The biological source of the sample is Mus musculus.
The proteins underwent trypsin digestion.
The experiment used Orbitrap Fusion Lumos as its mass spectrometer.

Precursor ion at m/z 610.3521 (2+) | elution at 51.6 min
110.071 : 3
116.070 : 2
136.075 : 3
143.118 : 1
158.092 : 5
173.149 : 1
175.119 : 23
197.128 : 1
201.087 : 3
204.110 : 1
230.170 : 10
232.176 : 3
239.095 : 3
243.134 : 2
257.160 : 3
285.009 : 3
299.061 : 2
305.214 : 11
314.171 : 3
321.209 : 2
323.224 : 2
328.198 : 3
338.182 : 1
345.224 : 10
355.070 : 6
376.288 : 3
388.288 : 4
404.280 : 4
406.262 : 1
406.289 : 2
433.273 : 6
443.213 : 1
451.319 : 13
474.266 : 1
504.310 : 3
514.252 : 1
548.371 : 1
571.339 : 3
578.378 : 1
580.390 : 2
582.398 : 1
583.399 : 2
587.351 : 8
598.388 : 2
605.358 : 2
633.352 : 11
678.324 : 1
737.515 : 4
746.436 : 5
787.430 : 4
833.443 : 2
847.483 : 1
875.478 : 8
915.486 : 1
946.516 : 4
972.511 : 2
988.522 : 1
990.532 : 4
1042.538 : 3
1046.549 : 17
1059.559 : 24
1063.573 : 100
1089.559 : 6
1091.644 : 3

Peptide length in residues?
It contains 8 residues.

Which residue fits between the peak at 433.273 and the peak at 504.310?
For a gap of 71.037, the match is alanine (A), with residue mass 71.037.

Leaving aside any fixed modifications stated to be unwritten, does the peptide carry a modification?
Yes, it carries a TMTpro tag on the N-terminus.

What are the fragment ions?
y1 +R (175.12) | y3 +AV (345.22) | y4 +E (474.27) | y5 +L (587.35) | y7 +AE (787.43) | b1 +(+304.21)-Q (433.27) | b2 +A (504.31) | b3 +E (633.35) | b4 +L (746.44) | b5 +E (875.48) | b6 +A (946.52) | y1-17 (158.09) | y2-17 (257.16) | y3-17 (328.20) | a3 (605.36) | a5 (847.48) | internal AEL (314.17) | internal AELE (443.21) | whole tag (305.21)

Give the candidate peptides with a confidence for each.
(+304.21)-QAELEAVR
Assignment confidence: 0.99

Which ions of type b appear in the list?
b1, b2, b3, b4, b5 and b6.

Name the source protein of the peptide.
DnaJ homolog subfamily C member 2 (Dnajc2, P54103), residues 314 to 321.

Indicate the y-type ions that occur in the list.
y1, y3, y4, y5 and y7.